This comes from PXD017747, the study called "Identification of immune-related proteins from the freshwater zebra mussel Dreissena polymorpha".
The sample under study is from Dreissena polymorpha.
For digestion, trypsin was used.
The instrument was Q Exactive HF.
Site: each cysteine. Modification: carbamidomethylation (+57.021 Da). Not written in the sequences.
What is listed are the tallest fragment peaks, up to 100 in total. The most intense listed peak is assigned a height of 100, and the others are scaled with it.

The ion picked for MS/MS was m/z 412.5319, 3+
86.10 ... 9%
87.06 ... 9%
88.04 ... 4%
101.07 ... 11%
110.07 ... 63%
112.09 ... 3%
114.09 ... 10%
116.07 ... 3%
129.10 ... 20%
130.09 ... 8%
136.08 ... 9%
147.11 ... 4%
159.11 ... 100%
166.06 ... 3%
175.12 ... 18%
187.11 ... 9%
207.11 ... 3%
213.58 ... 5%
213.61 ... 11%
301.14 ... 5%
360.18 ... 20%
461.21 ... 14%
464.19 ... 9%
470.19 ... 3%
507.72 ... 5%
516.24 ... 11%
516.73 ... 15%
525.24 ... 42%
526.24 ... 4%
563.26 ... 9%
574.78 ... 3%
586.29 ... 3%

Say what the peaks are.
175.12,y1
464.19,y3
563.26,y4
360.18,y5++
461.21,y7++
525.24,y8++
574.78,y9++
187.11,b2
516.24,y8-H2O++
516.73,y8-NH3++
159.11,a2
88.04,imm. D
101.07,imm. Q
112.09,imm. R-NH3

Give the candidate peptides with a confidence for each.
SVQSDRVCER, probability 99%

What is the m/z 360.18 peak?
The peak at m/z 360.18 is y5++: the last 5 residues (RVCER), charge 2+.

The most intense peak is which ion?
Peak m/z 159.11 -> a2: the first 2 residues (SV), charge 1+, minus CO.